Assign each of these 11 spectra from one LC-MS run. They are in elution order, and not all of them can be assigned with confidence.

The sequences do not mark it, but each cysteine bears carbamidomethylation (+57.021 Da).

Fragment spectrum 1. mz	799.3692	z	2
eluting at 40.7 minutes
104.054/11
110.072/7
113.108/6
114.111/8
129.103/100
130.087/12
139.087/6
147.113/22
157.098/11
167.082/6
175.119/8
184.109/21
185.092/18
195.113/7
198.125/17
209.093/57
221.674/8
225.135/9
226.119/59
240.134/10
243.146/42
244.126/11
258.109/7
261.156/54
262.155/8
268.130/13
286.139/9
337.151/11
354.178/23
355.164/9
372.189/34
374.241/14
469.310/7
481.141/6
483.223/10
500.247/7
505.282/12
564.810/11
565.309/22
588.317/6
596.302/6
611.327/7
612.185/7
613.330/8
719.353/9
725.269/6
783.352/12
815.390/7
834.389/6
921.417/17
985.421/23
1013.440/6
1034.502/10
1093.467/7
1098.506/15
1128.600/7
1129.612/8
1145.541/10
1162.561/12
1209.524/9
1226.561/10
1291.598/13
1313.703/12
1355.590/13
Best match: NKEQLSDM[Oxidation]MMINK
Reliability: weak
Also possible: NKEQLSDMM[Oxidation]MINK, weak
Protein's organism: Homo sapiens
Peak assignments (top candidate): 147.11 [y1]; 261.16 [y2]; 374.24 [y3]; 505.28 [y4]; 783.35 [y6]; 985.42 [y8]; 1098.51 [y9]; 1226.56 [y10]; 243.15 [b2]; 372.19 [b3]; 500.25 [b4]; 613.33 [b5]; 815.39 [b7]; 1093.47 [b9]; 129.10 [y1-H2O]; 130.09 [y1-NH3]; 244.13 [y2-NH3]; 834.39 [y7-CH4SO]; 921.42 [y8-CH4SO]; 1034.50 [y9-CH4SO]; 1162.56 [y10-CH4SO]; 1209.52 [y10-NH3]; 1291.60 [y11-CH4SO]; 225.14 [b2-H2O]; 226.12 [b2-NH3]; 354.18 [b3-H2O]; 355.16 [b3-NH3]; 483.22 [b4-NH3]; 596.30 [b5-NH3]; 258.11 [EQ internal]; 481.14 [SDM[Oxidation]M internal]; 104.05 [Imm-M]

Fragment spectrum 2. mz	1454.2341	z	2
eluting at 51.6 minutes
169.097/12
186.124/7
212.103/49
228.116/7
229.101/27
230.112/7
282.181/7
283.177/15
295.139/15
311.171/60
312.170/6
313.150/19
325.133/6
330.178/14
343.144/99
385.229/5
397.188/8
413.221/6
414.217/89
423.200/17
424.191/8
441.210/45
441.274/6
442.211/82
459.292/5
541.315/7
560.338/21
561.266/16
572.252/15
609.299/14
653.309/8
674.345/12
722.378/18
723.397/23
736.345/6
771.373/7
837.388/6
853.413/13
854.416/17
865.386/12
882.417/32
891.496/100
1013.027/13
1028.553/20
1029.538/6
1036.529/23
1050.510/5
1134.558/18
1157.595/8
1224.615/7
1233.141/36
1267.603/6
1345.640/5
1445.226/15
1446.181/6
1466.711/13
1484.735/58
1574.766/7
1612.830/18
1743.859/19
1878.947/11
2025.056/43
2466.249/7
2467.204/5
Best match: MPNVPNTQPAIMKPTEEHPAYTQIAK with an M+1 precursor
Reliability: strong
Protein's organism: Homo sapiens
Peak assignments: 459.29 [y4]; 560.34 [y5]; 723.40 [y6]; 891.50 [y8]; 1028.55 [y9]; 1157.60 [y10]; 1484.74 [y13]; 1612.83 [y14]; 1743.86 [y15]; 2025.06 [y18]; 1013.03 [y18 2+]; 1233.14 [y22 2+]; 229.10 [b2]; 343.14 [b3]; 442.21 [b4]; 653.31 [b6]; 882.42 [b8]; 1050.51 [b10]; 1466.71 [y13-H2O]; 1224.62 [y22-NH3 2+]; 325.13 [b3-H2O]; 736.35 [b7-H2O]; 865.39 [b8-NH3]; 414.22 [a4]; 854.42 [a8]; 1445.23 [precursor-NH3 2+]; 169.10 [PA internal]; 212.10 [PN internal]; 230.11 [TQ internal]; 282.18 [PAI internal]; 295.14 [PNT-H2O internal]; 311.17 [PNV internal]; 313.15 [PNT internal]; 413.22 [PAIM internal]; 441.21 [PNTQ internal]; 541.32 [PAIMK internal]; 561.27 [PAYTQ internal]; 609.30 [PNTQPA internal]

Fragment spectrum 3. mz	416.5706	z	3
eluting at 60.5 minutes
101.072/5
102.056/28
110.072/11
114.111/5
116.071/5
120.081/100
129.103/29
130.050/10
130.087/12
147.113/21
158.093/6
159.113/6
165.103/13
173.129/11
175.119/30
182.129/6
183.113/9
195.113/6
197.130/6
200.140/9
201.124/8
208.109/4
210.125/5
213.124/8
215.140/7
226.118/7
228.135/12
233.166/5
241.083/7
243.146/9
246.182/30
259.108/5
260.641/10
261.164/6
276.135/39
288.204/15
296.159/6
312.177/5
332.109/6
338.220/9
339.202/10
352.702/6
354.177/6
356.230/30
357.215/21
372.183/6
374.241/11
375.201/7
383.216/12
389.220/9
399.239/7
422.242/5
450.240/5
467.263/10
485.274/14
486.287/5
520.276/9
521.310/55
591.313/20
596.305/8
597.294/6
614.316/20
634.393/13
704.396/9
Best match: KNLEELFQVK
Reliability: very strong
Precursor error: -1.7 ppm
Protein's organism: Homo sapiens
Peak assignments: 147.11 [y1]; 246.18 [y2]; 374.24 [y3]; 521.31 [y4]; 634.39 [y5]; 243.15 [b2]; 356.23 [b3]; 485.27 [b4]; 614.32 [b5]; 129.10 [y1-H2O]; 130.09 [y1-NH3]; 357.22 [y3-NH3]; 226.12 [b2-NH3]; 338.22 [b3-H2O]; 339.20 [b3-NH3]; 467.26 [b4-H2O]; 596.31 [b5-H2O]; 597.29 [b5-NH3]; 200.14 [NL-CO internal]; 228.14 [NL internal]; 276.14 [FQ internal]; 375.20 [FQV internal]; 389.22 [LFQ internal]; 101.07 [Imm-Q]; 102.06 [Imm-E]; 120.08 [Imm-F]

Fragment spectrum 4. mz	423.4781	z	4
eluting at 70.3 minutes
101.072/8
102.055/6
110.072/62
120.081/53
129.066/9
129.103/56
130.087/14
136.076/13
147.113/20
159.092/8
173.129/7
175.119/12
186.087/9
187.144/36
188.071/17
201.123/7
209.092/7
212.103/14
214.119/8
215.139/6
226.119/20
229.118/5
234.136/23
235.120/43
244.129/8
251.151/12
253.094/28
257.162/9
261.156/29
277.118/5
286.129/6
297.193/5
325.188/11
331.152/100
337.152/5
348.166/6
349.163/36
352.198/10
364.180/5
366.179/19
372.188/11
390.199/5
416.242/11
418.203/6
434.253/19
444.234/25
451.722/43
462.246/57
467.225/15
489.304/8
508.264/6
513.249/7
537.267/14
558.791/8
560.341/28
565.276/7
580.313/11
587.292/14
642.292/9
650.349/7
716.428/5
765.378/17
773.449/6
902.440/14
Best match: HPNIITLHDIFENK
Reliability: very strong
Precursor error: -0.3 ppm
Protein's organism: Homo sapiens
Peak assignments: 147.11 [y1]; 261.16 [y2]; 390.20 [y3]; 537.27 [y4]; 650.35 [y5]; 765.38 [y6]; 902.44 [y7]; 451.72 [y7 2+]; 508.26 [y8 2+]; 558.79 [y9 2+]; 235.12 [b2]; 349.16 [b3]; 462.25 [b4]; 129.10 [y1-H2O]; 130.09 [y1-NH3]; 244.13 [y2-NH3]; 372.19 [y3-H2O]; 331.15 [b3-H2O]; 444.23 [b4-H2O]; 434.25 [a4]; 187.14 [IT-CO internal]; 201.12 [DI-CO internal]; 212.10 [PN internal]; 215.14 [IT internal]; 229.12 [DI internal]; 251.15 [LH internal]; 253.09 [HD internal]; 277.12 [FE internal]; 325.19 [PNI internal]; 352.20 [TLH internal]; 366.18 [LHD internal]; 467.23 [TLHD internal]; 513.25 [HDIF internal]; 102.06 [Imm-E]; 110.07 [Imm-H]; 120.08 [Imm-F]

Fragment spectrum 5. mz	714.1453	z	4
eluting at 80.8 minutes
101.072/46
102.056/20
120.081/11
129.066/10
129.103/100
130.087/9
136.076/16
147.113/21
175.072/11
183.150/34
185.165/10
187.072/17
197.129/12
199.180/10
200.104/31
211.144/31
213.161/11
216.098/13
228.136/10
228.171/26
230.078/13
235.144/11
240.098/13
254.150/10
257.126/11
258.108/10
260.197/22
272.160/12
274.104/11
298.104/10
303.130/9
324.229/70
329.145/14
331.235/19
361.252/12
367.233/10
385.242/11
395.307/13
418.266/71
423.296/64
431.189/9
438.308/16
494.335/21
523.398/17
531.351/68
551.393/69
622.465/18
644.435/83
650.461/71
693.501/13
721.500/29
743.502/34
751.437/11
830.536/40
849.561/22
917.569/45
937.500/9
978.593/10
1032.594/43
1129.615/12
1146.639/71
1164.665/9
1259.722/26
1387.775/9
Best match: KVPILVAQEGESSQQLNDSSVIISALK
Reliability: very strong
Precursor error: +0.9 ppm
Protein's organism: Homo sapiens
Peak assignments: 147.11 [y1]; 260.20 [y2]; 331.24 [y3]; 418.27 [y4]; 531.35 [y5]; 644.44 [y6]; 743.50 [y7]; 830.54 [y8]; 917.57 [y9]; 1032.59 [y10]; 1146.64 [y11]; 1259.72 [y12]; 1387.78 [y13]; 228.17 [b2]; 438.31 [b4]; 551.39 [b5]; 650.46 [b6]; 721.50 [b7]; 361.25 [b7 2+]; 849.56 [b8]; 978.59 [b9]; 1164.67 [b11]; 129.10 [y1-H2O]; 130.09 [y1-NH3]; 1129.62 [y11-NH3]; 211.14 [b2-NH3]; 523.40 [a5]; 622.47 [a6]; 693.50 [a7]; 175.07 [SS internal]; 185.17 [LV-CO internal]; 187.07 [EG internal]; 197.13 [VP internal]; 200.10 [AQ internal]; 213.16 [LV internal]; 216.10 [SQ internal]; 228.14 [LN internal]; 230.08 [ND internal]; 240.10 [QE-H2O internal]; 254.15 [ISA-H2O internal]; 257.13 [QQ internal]; 258.11 [QE internal]; 272.16 [ISA internal]; 274.10 [GES internal]; 303.13 [SSQ internal]; 324.23 [PIL internal]; 329.15 [AQE internal]; 385.24 [IISA internal]; 423.30 [VPIL internal]; 431.19 [SSQQ internal]; 494.34 [PILVA internal]; 101.07 [Imm-Q]; 102.06 [Imm-E]

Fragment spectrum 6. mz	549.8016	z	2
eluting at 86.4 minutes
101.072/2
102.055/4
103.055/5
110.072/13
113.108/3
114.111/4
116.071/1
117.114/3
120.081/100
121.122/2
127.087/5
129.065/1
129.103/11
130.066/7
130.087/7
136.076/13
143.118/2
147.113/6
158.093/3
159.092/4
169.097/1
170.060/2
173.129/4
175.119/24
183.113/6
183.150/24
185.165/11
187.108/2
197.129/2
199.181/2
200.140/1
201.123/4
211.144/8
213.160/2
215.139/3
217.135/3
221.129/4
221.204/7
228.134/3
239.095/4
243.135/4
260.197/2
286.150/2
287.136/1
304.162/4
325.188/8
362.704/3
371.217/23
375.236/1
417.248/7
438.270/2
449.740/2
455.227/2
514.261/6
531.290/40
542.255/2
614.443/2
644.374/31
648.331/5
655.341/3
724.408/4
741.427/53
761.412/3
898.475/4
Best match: [Gln->pyro-Glu]-QVFPLNLER
Reliability: very strong
Precursor error: +1.5 ppm
Protein's organism: Homo sapiens
Peak assignments: 175.12 [y1]; 304.16 [y2]; 417.25 [y3]; 531.29 [y4]; 644.37 [y5]; 741.43 [y6]; 371.22 [y6 2+]; 455.23 [b4]; 158.09 [y1-NH3]; 286.15 [y2-H2O]; 287.14 [y2-NH3]; 514.26 [y4-NH3]; 362.70 [y6-NH3 2+]; 183.11 [a2]; 183.15 [PL-CO internal]; 200.14 [LN-CO internal]; 211.14 [PL internal]; 215.14 [LE-CO internal]; 228.13 [LN internal]; 243.14 [LE internal]; 325.19 [PLN internal]; 438.27 [PLNL internal]; 101.07 [Imm-Q]; 102.06 [Imm-E]; 120.08 [Imm-F]

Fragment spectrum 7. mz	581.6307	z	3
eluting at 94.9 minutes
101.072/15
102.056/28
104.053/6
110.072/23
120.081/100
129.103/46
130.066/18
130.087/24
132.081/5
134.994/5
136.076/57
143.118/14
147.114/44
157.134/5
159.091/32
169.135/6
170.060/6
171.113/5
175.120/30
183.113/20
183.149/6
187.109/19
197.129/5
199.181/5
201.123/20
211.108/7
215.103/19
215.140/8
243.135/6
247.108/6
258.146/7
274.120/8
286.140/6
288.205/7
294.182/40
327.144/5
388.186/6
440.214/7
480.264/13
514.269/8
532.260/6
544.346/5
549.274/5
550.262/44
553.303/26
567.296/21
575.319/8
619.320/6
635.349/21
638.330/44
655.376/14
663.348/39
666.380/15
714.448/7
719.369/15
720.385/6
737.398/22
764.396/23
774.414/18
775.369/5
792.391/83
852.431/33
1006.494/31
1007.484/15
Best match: RYETLEVDVASWFK
Reliability: very strong
Precursor error: +1.6 ppm
Protein's organism: Homo sapiens
Peak assignments: 147.11 [y1]; 294.18 [y2]; 480.26 [y3]; 567.30 [y4]; 638.33 [y5]; 737.40 [y6]; 852.43 [y7]; 550.26 [b4]; 663.35 [b5]; 792.39 [b6]; 1006.49 [b8]; 129.10 [y1-H2O]; 130.09 [y1-NH3]; 549.27 [y4-H2O]; 720.39 [y6-NH3]; 532.26 [b4-H2O]; 775.37 [b6-NH3]; 388.19 [b6-NH3 2+]; 635.35 [a5]; 764.40 [a6]; 143.12 [VA-CO internal]; 171.11 [VA internal]; 187.11 [VD-CO internal]; 197.13 [TL-H2O internal]; 215.10 [VD internal]; 215.14 [TL internal]; 243.14 [LE internal]; 258.15 [VAS internal]; 274.12 [SW internal]; 286.14 [DVA internal]; 102.06 [Imm-E]; 120.08 [Imm-F]; 136.08 [Imm-Y]; 159.09 [Imm-W]

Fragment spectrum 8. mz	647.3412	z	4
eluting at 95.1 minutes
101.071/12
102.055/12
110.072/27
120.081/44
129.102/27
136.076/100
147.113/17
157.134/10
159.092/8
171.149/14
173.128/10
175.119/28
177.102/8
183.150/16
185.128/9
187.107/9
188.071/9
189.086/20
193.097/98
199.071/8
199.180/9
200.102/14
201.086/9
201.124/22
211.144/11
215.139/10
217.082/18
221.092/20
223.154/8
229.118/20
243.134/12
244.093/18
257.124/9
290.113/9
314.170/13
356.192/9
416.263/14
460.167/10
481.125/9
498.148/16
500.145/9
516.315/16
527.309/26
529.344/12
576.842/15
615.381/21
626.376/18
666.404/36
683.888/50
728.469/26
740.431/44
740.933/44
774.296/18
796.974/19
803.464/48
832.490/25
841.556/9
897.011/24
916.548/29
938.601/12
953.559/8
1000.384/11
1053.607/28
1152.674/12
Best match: GYSEQDLEAILDVVHLHHILQR with an M+1 precursor
Reliability: moderate
Also possible: GYSEQ[Deamidated]DLEAILDVVHLHHILQR, very weak
Protein's organism: Homo sapiens
Peak assignments (top candidate): 175.12 [y1]; 416.26 [y3]; 529.34 [y4]; 666.40 [y5]; 803.46 [y6]; 916.55 [y7]; 1053.61 [y8]; 527.31 [y8 2+]; 1152.67 [y9]; 576.84 [y9 2+]; 626.38 [y10 2+]; 683.89 [y11 2+]; 740.43 [y12 2+]; 796.97 [y13 2+]; 832.49 [y14 2+]; 897.01 [y15 2+]; 953.56 [y16 2+]; 221.09 [b2]; 290.11 [b3-H2O]; 193.10 [a2]; 157.13 [AI-CO internal]; 185.13 [AI internal]; 189.09 [SE-CO internal]; 199.07 [SE-H2O internal]; 201.09 [EA internal]; 201.12 [DL-CO internal]; 215.14 [LE-CO internal]; 217.08 [SE internal]; 229.12 [DL internal]; 243.13 [LE internal]; 244.09 [QD internal]; 314.17 [LEA internal]; 460.17 [SEQD internal]; 101.07 [Imm-Q]; 102.06 [Imm-E]; 110.07 [Imm-H]; 136.08 [Imm-Y]; 740.93 [y12 2+ isotope]

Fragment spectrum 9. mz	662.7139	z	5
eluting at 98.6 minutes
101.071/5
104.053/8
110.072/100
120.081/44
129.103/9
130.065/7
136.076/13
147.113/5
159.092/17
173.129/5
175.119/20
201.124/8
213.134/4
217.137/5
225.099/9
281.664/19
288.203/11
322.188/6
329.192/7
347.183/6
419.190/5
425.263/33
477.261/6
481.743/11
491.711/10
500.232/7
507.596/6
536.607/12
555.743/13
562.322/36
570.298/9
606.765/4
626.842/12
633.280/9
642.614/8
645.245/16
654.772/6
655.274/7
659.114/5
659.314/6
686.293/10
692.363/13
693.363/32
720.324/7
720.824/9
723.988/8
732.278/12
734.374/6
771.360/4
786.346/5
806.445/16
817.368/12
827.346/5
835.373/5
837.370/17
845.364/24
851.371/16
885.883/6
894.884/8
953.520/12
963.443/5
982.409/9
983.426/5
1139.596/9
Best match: ERDEDSLHQTDLFDSHMLWFLMHHLR with an M+1 precursor
Reliability: strong
Protein's organism: Homo sapiens
Peak assignments: 175.12 [y1]; 288.20 [y2]; 425.26 [y3]; 213.13 [y3 2+]; 562.32 [y4]; 281.66 [y4 2+]; 693.36 [y5]; 347.18 [y5 2+]; 806.45 [y6]; 953.52 [y7]; 477.26 [y7 2+]; 1139.60 [y8]; 570.30 [y8 2+]; 626.84 [y9 2+]; 692.36 [y10 2+]; 507.60 [y11 3+]; 536.61 [y12 3+]; 645.25 [b5]; 732.28 [b6]; 845.36 [b7]; 491.71 [b8 2+]; 555.74 [b9 2+]; 720.32 [b12 2+]; 851.37 [b14 2+]; 894.88 [b15 2+]; 642.61 [b16 3+]; 686.29 [b17 3+]; 723.99 [b18 3+]; 827.35 [b7-H2O]; 654.77 [b11-H2O 2+]; 655.27 [b11-NH3 2+]; 885.88 [b15-H2O 2+]; 817.37 [a7]; 659.11 [precursor-NH3 5+]; 173.13 [SL-CO internal]; 201.12 [SL internal]; 225.10 [SH internal]; 101.07 [Imm-Q]; 104.05 [Imm-M]; 110.07 [Imm-H]; 120.08 [Imm-F]; 159.09 [Imm-W]; 659.31 [precursor-NH3 5+ isotope]; 720.82 [b12 2+ isotope]

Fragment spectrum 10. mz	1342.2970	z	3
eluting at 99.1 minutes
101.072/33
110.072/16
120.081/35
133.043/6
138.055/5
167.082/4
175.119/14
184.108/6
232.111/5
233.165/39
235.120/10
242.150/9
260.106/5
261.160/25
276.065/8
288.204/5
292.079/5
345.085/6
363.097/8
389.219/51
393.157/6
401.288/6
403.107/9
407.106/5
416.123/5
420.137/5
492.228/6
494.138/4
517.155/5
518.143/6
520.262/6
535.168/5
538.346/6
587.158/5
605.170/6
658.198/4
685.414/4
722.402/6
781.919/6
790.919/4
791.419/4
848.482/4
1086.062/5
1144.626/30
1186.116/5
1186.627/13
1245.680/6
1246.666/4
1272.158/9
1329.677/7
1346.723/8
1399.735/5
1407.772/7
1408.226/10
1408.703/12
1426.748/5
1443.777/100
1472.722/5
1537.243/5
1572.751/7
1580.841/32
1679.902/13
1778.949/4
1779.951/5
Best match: FLQMCDSAEEGVDGDTVNMFVVHPTTPAQYFHLLR
Reliability: very strong
Precursor error: +2.4 ppm
Protein's organism: Homo sapiens
Peak assignments: 175.12 [y1]; 288.20 [y2]; 401.29 [y3]; 538.35 [y4]; 685.41 [y5]; 848.48 [y6]; 1144.63 [y9]; 1245.68 [y10]; 1346.72 [y11]; 1443.78 [y12]; 722.40 [y12 2+]; 1580.84 [y13]; 790.92 [y13 2+]; 1679.90 [y14]; 1778.95 [y15]; 1086.06 [y18 2+]; 1186.12 [y20 2+]; 1272.16 [y22 2+]; 1329.68 [y23 2+]; 261.16 [b2]; 389.22 [b3]; 520.26 [b4]; 1426.75 [y12-NH3]; 781.92 [y13-H2O 2+]; 233.17 [a2]; 232.11 [QM-CO internal]; 235.12 [HP internal]; 242.15 [LQ internal]; 260.11 [QM internal]; 276.07 [CD internal]; 292.08 [MC internal]; 345.09 [CDS-H2O internal]; 363.10 [CDS internal]; 393.16 [NMF internal]; 407.11 [MCD internal]; 420.14 [QMC internal]; 492.23 [VNMF internal]; 494.14 [MCDS internal]; 535.17 [QMCD internal]; 101.07 [Imm-Q]; 110.07 [Imm-H]; 120.08 [Imm-F]; 133.04 [Imm-C(cam)]; 791.42 [y13 2+ isotope]; 1186.63 [y20 2+ isotope]; 1779.95 [y15 isotope]

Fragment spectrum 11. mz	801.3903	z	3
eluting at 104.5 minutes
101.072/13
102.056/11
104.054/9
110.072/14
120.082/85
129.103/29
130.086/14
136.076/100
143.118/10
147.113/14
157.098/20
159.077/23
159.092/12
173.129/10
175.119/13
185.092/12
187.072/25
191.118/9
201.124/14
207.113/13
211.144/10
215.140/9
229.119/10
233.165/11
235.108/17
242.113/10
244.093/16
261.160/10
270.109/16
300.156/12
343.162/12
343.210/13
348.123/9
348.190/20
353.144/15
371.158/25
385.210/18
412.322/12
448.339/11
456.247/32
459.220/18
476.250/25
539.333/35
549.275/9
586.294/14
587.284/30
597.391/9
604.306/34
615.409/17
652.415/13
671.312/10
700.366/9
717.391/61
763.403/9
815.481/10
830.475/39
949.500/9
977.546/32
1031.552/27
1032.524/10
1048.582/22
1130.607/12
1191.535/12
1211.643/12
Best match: DATTMESIVNEYAFLLQQNSK
Reliability: very strong
Precursor error: +0.8 ppm
Protein's organism: Homo sapiens
Peak assignments: 147.11 [y1]; 348.19 [y3]; 476.25 [y4]; 604.31 [y5]; 717.39 [y6]; 830.48 [y7]; 977.55 [y8]; 1048.58 [y9]; 1211.64 [y10]; 187.07 [b2]; 129.10 [y1-H2O]; 130.09 [y1-NH3]; 459.22 [y4-NH3]; 586.29 [y5-H2O]; 587.28 [y5-NH3]; 700.37 [y6-NH3]; 1031.55 [y9-NH3]; 270.11 [b3-H2O]; 371.16 [b4-H2O]; 159.08 [a2]; 173.13 [SI-CO internal]; 201.12 [SI internal]; 207.11 [YA-CO internal]; 233.17 [FL-CO internal]; 235.11 [YA internal]; 244.09 [NE internal]; 261.16 [FL internal]; 343.16 [VNE internal]; 348.12 [MES internal]; 456.25 [IVNE internal]; 101.07 [Imm-Q]; 102.06 [Imm-E]; 104.05 [Imm-M]; 120.08 [Imm-F]; 136.08 [Imm-Y]

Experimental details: Taxon: Homo sapiens. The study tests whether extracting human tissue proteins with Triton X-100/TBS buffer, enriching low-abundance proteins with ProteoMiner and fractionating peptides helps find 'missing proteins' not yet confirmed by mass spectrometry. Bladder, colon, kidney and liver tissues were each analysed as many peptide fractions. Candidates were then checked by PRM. Sample details: material: kidney tissue; method: LC-MS/MS, Q Exactive HF. Proteins were digested with trypsin. The method of fragmentation was HCD.